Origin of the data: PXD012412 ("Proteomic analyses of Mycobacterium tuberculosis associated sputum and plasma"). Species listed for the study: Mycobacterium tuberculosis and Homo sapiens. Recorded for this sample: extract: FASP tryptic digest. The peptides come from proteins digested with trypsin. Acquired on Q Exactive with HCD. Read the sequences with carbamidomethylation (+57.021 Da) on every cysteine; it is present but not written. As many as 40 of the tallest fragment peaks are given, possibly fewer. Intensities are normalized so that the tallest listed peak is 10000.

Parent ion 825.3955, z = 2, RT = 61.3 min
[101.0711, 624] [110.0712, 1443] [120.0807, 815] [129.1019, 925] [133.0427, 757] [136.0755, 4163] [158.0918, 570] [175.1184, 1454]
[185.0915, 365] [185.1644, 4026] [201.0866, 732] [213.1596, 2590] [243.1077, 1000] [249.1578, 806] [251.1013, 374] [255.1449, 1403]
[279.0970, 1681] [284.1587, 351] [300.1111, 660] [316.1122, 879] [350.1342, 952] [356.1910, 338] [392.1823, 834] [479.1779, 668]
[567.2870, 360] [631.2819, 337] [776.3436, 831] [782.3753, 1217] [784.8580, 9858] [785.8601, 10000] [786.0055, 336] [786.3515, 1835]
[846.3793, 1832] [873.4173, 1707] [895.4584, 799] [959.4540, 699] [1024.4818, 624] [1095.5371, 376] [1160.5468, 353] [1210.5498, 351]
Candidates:
1. VLYDAELSQM[+15.9949]QTHV, 0.85
Modifications: oxidation on M10 | Formula: C71H112N18O25S | Calculated mass: 1648.7767 Da | Matched intensity: 39% | Source protein: Keratin, type II cytoskeletal 4 (KRT4, P19013) | Position in protein: 274-287 | Taxon: Homo sapiens | Observed mass: 1648.776 Da
Peak annotations:
255.1449 → y(2)
356.1910 → y(3)
631.2819 → y(5)
846.3793 → y(7)
959.4540 → y(8)
213.1596 → b(2)
567.2870 → y(5)-CH4SO
782.3753 → y(7)-CH4SO
895.4584 → y(8)-CH4SO
1095.5371 → y(10)-CH4SO
185.1644 → a(2)
316.1122 → internal DAE
350.1342 → internal YDA
392.1823 → internal LYD
479.1779 → internal YDAE
101.0711 → immonium Q
110.0712 → immonium H
136.0755 → immonium Y